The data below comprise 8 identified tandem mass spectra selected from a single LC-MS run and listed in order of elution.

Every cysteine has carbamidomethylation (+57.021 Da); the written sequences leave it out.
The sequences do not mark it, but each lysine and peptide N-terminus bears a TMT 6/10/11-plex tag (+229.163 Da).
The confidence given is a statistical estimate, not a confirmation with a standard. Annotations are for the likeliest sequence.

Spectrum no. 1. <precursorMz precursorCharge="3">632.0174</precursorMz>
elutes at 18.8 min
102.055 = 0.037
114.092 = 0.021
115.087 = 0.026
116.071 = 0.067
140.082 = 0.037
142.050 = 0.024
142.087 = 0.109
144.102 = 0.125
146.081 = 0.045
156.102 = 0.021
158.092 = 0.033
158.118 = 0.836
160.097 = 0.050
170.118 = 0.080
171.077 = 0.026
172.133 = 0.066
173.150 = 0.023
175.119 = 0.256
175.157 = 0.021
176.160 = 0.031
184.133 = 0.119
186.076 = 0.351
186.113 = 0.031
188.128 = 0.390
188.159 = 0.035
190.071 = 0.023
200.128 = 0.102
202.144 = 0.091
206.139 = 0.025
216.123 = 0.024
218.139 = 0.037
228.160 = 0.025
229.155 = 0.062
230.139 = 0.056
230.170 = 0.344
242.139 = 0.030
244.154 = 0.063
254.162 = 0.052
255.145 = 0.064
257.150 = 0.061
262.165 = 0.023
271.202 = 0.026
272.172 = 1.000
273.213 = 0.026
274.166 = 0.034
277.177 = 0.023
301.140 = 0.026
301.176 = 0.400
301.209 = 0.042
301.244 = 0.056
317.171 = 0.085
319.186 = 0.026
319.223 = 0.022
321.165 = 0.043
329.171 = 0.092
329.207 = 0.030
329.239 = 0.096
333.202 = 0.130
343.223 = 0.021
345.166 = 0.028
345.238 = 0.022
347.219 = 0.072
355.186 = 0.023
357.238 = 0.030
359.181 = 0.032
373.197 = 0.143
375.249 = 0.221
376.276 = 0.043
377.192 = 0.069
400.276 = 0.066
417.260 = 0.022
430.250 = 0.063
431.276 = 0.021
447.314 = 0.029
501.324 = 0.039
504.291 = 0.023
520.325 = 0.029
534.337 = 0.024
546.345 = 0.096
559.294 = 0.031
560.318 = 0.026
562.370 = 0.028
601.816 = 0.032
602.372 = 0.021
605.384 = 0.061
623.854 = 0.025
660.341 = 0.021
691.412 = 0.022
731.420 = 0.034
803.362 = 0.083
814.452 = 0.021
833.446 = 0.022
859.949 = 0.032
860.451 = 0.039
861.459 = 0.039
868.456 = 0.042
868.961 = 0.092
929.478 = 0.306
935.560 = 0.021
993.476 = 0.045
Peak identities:
376.28 y1
447.31 y2
605.38 y4
546.35 y6^2
301.21 b1
430.25 b2
559.29 b3
803.36 b5
273.21 a1
102.06 immonium E
230.17 cleaved tag
Best candidate: AEEEDEKGTAK (prob. 90%)
Modifications: only the fixed ones | Chemical formula: C72[13C]12H139N16[15N]3O29 | Monoisotopic mass: 1893.0300 Da | Precursor error: +0.2 ppm | Cleavages seen: 7 of 10 | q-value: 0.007

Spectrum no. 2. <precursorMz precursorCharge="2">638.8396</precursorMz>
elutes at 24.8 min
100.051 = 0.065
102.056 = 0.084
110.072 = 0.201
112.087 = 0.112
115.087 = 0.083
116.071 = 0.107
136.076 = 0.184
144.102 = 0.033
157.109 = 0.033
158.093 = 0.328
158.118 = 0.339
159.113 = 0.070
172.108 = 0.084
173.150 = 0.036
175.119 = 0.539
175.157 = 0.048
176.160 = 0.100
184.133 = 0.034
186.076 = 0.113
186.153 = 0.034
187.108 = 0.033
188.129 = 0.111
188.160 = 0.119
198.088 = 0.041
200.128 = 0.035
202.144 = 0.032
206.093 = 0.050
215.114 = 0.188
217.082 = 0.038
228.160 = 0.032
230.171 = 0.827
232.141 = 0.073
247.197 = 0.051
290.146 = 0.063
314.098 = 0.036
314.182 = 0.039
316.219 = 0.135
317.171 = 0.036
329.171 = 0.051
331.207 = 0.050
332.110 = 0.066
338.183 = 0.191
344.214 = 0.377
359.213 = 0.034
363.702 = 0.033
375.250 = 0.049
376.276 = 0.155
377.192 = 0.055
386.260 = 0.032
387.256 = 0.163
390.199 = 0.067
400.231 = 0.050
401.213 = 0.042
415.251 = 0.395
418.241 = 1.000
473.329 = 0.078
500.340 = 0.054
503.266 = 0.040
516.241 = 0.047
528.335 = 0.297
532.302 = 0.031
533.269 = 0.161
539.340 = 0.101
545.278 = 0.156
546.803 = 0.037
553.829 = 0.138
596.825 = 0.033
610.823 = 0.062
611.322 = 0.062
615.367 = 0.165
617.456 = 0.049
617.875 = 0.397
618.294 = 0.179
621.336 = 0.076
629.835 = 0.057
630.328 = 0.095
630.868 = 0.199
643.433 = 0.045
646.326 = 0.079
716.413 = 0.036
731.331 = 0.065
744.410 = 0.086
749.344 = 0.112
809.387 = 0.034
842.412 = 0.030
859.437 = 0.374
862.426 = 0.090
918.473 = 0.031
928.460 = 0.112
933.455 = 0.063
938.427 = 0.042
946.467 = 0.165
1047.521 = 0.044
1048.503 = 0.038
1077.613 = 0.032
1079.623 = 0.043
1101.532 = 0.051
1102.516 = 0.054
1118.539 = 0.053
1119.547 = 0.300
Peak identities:
175.12 y1
232.14 y2
331.21 y3
418.24 y4
533.27 y5
749.34 y7
862.43 y8
344.21 b1
415.25 b2
528.34 b3
615.37 b4
744.41 b5
859.44 b6
946.47 b7
157.11 y1-18
158.09 y1-17
215.11 y2-17
314.18 y3-17
400.23 y4-18
401.21 y4-17
516.24 y5-17
731.33 y7-18
842.41 b6-17
928.46 b7-18
316.22 a1
387.26 a2
500.34 a3
716.41 a5
918.47 a7
629.84 precursor-18^2
630.33 precursor-17^2
159.11 int SV-28
187.11 int SV
217.08 int SE
314.10 int SED-18
332.11 int SED
102.06 immonium E
112.09 immonium R-17
230.17 cleaved tag
Best candidate: NALSEDSVGR (prob. 99%)
Modifications: only the fixed ones | Chemical formula: C49[13C]4H90N15[15N]O20 | Monoisotopic mass: 1275.6622 Da | Precursor error: +1.9 ppm | Cleavages seen: 9 of 9 | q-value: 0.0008

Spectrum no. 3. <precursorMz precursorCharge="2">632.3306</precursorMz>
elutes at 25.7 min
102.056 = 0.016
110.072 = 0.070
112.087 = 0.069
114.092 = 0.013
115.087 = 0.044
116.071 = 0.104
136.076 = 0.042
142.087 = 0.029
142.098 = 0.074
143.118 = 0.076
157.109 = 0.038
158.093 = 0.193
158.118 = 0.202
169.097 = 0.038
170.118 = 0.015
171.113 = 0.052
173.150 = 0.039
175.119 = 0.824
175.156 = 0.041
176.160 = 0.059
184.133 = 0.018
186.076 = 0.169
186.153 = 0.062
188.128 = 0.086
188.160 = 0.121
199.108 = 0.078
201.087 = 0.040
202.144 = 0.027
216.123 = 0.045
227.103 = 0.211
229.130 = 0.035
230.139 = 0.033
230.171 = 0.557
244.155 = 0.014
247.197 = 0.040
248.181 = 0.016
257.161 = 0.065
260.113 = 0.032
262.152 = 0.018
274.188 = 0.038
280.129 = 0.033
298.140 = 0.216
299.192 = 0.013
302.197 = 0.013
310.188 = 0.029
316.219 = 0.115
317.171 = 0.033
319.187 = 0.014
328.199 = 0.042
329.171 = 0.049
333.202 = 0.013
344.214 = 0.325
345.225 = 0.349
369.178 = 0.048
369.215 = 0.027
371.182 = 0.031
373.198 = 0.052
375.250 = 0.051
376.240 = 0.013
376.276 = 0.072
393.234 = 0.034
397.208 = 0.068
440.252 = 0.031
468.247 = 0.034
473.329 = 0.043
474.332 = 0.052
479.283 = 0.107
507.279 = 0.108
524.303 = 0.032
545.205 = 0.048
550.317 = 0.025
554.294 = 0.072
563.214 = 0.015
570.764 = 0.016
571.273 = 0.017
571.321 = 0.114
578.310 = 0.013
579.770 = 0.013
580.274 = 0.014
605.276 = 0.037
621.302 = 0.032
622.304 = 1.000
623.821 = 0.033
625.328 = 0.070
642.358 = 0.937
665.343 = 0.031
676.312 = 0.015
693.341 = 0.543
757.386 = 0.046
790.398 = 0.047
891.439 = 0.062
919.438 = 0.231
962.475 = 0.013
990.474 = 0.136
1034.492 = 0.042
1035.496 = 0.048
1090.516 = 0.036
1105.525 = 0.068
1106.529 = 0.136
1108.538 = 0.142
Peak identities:
175.12 y1
274.19 y2
345.23 y3
571.32 y5
642.36 y6
757.39 y7
344.21 b1
507.28 b2
622.30 b3
693.34 b4
790.40 b5
919.44 b6
990.47 b7
157.11 y1-18
158.09 y1-17
257.16 y2-17
328.20 y3-17
554.29 y5-17
625.33 y6-17
605.28 b3-17
676.31 b4-17
316.22 a1
479.28 a2
665.34 a4
891.44 a6
962.48 a7
623.82 precursor-17^2
143.12 int AV-28
169.10 int AP
171.11 int AV
199.11 int PE-28
201.09 int EA
227.10 int PE
280.13 int APE-18
298.14 int APE
369.18 int APEA
397.21 int PEAV
102.06 immonium E
112.09 immonium R-17
136.08 immonium Y
230.17 cleaved tag
Best candidate: NYDAPEAVR (prob. 99%)
Modifications: only the fixed ones | Chemical formula: C52[13C]4H87N14[15N]O18 | Monoisotopic mass: 1262.6458 Da | Precursor error: +0.7 ppm | Cleavages seen: 8 of 8 | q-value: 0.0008

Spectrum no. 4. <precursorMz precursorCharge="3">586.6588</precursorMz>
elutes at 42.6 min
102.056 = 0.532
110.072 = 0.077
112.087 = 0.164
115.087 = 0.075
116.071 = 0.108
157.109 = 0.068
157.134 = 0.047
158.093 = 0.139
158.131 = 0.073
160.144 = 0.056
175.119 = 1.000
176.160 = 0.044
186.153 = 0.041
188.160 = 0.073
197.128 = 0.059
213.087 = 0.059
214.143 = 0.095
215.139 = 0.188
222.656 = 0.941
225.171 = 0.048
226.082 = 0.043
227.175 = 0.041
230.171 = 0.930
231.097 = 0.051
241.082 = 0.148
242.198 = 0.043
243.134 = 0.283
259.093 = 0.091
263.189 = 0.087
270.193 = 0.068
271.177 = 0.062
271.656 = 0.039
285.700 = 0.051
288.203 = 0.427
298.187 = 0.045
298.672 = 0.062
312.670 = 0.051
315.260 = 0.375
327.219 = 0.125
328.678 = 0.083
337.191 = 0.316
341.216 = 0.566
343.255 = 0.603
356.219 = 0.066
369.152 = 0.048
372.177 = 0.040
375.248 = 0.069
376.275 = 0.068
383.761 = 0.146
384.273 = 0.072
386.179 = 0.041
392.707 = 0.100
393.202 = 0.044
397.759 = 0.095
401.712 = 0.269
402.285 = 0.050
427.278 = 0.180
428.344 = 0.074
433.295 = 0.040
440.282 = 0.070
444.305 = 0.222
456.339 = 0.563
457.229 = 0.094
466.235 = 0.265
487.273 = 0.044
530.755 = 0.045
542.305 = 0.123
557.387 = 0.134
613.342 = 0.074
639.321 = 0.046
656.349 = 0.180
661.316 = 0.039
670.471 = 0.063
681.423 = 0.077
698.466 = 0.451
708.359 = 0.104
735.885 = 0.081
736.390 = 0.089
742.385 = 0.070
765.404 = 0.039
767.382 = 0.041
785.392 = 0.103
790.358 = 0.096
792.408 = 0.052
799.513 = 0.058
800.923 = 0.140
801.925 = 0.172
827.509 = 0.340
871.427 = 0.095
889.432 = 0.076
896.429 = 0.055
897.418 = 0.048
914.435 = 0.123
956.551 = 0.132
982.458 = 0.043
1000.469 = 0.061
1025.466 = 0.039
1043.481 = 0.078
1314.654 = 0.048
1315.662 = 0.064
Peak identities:
175.12 y1
288.20 y2
444.31 y3
222.66 y3^2
337.19 y5^2
401.71 y6^2
466.24 y7^2
530.76 y8^2
708.36 y11^2
343.26 b1
456.34 b2
698.47 b4
827.51 b5
956.55 b6
1314.65 b9
735.89 b10^2
157.11 y1-18
158.09 y1-17
270.19 y2-18
271.18 y2-17
427.28 y3-17
214.14 y3-17^2
542.31 y4-17
271.66 y4-17^2
656.35 y5-17
328.68 y5-17^2
785.39 y6-17
392.71 y6-18^2
393.20 y6-17^2
914.44 y7-17
457.23 y7-18^2
1043.48 y8-17
315.26 a1
428.34 a2
557.39 a3
670.47 a4
799.51 a5
215.14 int LE-28
231.10 int EE-28
241.08 int EE-18
243.13 int LE
259.09 int EE
356.22 int LEL
372.18 int ELE
386.18 int NDR
102.06 immonium E
112.09 immonium R-17
230.17 cleaved tag
736.39 b10^2 M+1
1315.66 b9 M+1
Best candidate: ILELEEENDRLR (prob. 99%)
Modifications: only the fixed ones | Chemical formula: C72[13C]4H129N20[15N]O26 | Monoisotopic mass: 1756.9522 Da | Precursor error: +1.3 ppm | Cleavages seen: 9 of 11 | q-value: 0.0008

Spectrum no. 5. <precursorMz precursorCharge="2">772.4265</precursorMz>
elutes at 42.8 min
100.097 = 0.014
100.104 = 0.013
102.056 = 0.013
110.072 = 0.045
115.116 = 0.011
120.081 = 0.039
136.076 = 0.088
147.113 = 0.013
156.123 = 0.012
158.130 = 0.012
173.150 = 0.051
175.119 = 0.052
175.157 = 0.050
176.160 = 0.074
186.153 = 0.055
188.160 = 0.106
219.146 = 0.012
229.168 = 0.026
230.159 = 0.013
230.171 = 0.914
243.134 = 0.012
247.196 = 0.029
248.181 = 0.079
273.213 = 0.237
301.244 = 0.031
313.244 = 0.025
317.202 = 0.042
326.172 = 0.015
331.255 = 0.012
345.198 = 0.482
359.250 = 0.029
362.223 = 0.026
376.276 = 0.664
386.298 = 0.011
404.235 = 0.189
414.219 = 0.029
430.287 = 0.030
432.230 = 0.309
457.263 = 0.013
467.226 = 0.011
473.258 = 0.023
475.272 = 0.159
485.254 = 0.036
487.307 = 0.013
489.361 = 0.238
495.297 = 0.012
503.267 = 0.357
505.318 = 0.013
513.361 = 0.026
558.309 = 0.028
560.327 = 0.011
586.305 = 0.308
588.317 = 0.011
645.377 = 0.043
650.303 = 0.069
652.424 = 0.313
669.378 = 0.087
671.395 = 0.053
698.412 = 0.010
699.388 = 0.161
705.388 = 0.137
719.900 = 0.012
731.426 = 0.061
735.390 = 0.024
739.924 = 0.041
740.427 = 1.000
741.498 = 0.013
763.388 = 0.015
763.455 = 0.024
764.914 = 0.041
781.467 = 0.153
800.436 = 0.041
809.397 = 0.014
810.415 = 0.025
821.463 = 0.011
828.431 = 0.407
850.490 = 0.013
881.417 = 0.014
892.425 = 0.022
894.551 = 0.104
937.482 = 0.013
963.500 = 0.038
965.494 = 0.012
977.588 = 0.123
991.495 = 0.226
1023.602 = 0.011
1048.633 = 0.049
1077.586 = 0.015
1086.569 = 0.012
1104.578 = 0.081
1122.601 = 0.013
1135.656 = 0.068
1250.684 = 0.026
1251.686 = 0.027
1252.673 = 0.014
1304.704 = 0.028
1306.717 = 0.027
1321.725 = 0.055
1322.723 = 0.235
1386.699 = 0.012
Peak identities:
376.28 y1
489.36 y2
652.42 y3
781.47 y4
894.55 y5
345.20 b1
432.23 b2
503.27 b3
650.30 b4
763.39 b5
892.43 b6
359.25 y1-17
763.46 y4-18
977.59 y6-64
1048.63 y7-64
1135.66 y8-64
414.22 b2-18
485.25 b3-18
586.31 b4-64
699.39 b5-64
828.43 b6-64
991.50 b7-64
1104.58 b8-64
317.20 a1
404.24 a2
475.27 a3
735.39 a5
740.43 precursor-64^2
102.06 immonium E
136.08 immonium Y
230.17 cleaved tag
Best candidate: DSAM(ox)LEYLK (prob. 99%)
Modifications: oxidation on M4 | Chemical formula: C63[13C]8H116N12[15N]2O21S | Monoisotopic mass: 1542.8369 Da | Precursor error: +1.0 ppm | Cleavages seen: 8 of 8 | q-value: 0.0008

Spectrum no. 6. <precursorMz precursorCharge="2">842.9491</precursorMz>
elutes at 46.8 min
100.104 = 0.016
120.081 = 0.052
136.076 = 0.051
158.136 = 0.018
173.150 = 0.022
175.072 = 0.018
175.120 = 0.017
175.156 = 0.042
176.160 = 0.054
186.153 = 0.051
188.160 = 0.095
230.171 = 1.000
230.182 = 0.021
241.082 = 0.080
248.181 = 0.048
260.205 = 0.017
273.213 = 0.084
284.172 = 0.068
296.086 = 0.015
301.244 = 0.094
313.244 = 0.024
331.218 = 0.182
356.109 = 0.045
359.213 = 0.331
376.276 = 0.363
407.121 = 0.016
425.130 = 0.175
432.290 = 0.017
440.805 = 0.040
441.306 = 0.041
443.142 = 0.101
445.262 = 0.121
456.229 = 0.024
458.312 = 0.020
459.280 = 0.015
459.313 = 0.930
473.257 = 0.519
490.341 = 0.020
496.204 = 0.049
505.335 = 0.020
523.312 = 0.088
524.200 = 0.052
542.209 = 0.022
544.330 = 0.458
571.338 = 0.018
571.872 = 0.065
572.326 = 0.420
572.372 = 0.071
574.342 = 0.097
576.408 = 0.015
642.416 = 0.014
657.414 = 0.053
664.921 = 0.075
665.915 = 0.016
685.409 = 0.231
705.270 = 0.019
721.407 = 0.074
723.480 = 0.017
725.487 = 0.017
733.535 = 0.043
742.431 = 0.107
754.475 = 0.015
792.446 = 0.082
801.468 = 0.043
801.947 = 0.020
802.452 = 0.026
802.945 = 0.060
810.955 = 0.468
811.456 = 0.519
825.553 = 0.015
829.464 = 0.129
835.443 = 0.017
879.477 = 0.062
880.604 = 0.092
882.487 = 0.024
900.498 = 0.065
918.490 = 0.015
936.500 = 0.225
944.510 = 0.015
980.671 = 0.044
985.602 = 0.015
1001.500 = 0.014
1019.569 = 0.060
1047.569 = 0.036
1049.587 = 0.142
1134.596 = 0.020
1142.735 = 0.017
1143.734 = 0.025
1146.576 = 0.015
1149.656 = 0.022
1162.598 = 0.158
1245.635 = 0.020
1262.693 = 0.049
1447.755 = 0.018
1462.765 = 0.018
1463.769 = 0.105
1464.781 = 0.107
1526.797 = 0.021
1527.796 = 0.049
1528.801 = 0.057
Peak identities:
376.28 y1
523.31 y2
359.21 b1
473.26 b2
572.33 b3
685.41 b4
742.43 b5
829.46 b6
900.50 b7
1047.57 b8
1162.60 b9
459.31 y2-64
574.34 y3-64
721.41 y4-64
792.45 y5-64
879.48 y6-64
936.50 y7-64
1049.59 y8-64
1262.69 y10-64
456.23 b2-17
811.46 b6-18
882.49 b7-18
1245.64 b10-64
331.22 a1
445.26 a2
544.33 a3
657.41 a4
801.47 a6
1019.57 a8
1134.60 a9
810.96 precursor-64^2
120.08 immonium F
230.17 cleaved tag
Best candidate: ENVLGSAFDM(ox)K (prob. 90%)
Modifications: oxidation on M10 | Chemical formula: C68[13C]8H123N15[15N]2O23S | Monoisotopic mass: 1683.8908 Da | Precursor error: -4.2 ppm | Cleavages seen: 10 of 10 | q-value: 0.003

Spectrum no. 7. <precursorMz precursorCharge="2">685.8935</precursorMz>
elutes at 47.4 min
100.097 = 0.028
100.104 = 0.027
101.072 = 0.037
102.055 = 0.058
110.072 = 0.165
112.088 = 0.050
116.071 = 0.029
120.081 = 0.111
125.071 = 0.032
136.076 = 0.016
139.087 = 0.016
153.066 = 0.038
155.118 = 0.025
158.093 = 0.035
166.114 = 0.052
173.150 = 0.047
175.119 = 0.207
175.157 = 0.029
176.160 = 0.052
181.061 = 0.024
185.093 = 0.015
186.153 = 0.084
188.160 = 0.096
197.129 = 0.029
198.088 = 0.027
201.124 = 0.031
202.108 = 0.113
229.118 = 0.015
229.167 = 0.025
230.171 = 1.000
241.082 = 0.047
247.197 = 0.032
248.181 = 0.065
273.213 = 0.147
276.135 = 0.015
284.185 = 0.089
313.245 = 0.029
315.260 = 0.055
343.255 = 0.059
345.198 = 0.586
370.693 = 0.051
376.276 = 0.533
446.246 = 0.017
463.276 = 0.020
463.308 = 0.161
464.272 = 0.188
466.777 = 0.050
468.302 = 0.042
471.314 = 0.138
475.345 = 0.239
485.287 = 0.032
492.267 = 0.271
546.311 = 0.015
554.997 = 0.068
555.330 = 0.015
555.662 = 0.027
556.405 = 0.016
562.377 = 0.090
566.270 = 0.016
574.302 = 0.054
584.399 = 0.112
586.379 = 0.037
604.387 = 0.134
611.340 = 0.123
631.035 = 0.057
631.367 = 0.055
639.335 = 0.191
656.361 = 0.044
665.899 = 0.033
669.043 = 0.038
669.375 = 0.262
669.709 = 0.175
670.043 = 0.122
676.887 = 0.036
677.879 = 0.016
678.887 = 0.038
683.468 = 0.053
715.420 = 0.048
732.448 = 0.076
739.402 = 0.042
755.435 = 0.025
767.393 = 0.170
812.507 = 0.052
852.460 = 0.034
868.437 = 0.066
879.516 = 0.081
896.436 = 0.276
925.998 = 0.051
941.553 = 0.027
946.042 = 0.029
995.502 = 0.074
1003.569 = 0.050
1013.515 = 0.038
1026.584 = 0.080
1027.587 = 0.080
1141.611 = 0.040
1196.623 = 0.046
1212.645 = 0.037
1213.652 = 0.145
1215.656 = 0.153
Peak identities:
376.28 y1
475.35 y2
604.39 y3
732.45 y4
879.52 y5
1026.58 y6
345.20 b1
492.27 b2
639.34 b3
767.39 b4
896.44 b5
995.50 b6
586.38 y3-18
715.42 y4-17
464.27 a2
611.34 a3
739.40 a4
868.44 a5
676.89 precursor-18^2
101.07 immonium Q
102.06 immonium E
120.08 immonium F
230.17 cleaved tag
1027.59 y6 M+1
Best candidate: DFFQEVK (prob. 99%)
Modifications: only the fixed ones | Chemical formula: C59[13C]8H101N11[15N]2O17 | Monoisotopic mass: 1369.7647 Da | Precursor error: +5.6 ppm | Cleavages seen: 6 of 6 | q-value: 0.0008

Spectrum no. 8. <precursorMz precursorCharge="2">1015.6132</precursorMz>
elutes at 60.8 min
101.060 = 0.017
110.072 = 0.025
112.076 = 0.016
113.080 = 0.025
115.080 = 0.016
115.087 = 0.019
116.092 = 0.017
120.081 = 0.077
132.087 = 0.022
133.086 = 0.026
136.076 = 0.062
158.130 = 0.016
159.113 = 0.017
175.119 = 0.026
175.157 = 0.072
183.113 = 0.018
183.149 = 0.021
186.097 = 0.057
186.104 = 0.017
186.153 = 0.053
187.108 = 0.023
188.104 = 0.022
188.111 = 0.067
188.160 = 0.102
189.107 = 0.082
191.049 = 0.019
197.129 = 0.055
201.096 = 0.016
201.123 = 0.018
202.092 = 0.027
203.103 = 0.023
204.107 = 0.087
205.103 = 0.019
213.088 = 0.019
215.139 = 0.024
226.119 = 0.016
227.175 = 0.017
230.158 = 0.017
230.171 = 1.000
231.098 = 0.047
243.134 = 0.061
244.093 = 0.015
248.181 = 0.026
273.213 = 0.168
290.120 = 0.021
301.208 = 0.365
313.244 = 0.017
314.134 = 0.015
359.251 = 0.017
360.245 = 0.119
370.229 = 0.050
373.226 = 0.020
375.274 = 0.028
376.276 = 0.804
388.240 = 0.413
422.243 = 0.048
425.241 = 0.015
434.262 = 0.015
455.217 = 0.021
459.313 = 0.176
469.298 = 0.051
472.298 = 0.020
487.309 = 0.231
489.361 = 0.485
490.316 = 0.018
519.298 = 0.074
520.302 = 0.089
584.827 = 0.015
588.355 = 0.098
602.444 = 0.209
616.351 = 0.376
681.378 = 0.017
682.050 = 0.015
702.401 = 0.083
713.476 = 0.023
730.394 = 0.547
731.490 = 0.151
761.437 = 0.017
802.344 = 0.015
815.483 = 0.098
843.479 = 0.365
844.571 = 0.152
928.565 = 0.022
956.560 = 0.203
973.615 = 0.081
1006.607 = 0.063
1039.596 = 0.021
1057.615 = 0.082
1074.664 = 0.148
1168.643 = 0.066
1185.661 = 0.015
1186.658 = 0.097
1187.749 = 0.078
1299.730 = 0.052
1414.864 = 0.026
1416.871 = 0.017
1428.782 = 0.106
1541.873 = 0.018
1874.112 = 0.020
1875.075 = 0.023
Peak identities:
376.28 y1
489.36 y2
602.44 y3
731.49 y4
844.57 y5
973.62 y6
1074.66 y7
1187.75 y8
1414.86 y10
301.21 b1
388.24 b2
487.31 b3
616.35 b4
730.39 b5
843.48 b6
956.56 b7
1057.62 b8
1186.66 b9
1299.73 b10
1428.78 b11
1541.87 b12
359.25 y1-17
713.48 y4-18
370.23 b2-18
469.30 b3-18
1039.60 b8-18
1168.64 b9-18
273.21 a1
360.25 a2
459.31 a3
588.36 a4
702.40 a5
815.48 a6
928.57 a7
1006.61 precursor-18^2
159.11 int SV-28
187.11 int SV
197.13 int LT-18
203.10 int TE-28
213.09 int TE-18
215.14 int LT
227.18 int LL
231.10 int TE
243.13 int EI
244.09 int EN
230.17 cleaved tag
Best candidate: ASVENLLTEIEILK (prob. 99%)
Modifications: only the fixed ones | Chemical formula: C86[13C]8H162N18[15N]2O28 | Monoisotopic mass: 2029.2077 Da | Precursor error: +2.1 ppm | Cleavages seen: 13 of 13 | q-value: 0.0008

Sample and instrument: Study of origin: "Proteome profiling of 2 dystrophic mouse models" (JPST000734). The origin of the sample is Mus musculus. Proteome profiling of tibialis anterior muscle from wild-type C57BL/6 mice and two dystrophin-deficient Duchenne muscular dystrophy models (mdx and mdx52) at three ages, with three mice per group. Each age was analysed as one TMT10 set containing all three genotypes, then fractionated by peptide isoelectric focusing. Recorded for this sample: strain: C57BL/6 background; material: tibialis anterior muscle; health: mixed: healthy and Duchenne muscular dystrophy models; multiplexed genotypes: wild type, mdx, mdx52 (3 mice each); fraction: IEF fraction 36. Proteins were digested with trypsin. Precursors were fragmented using HCD; instrument: Q Exactive.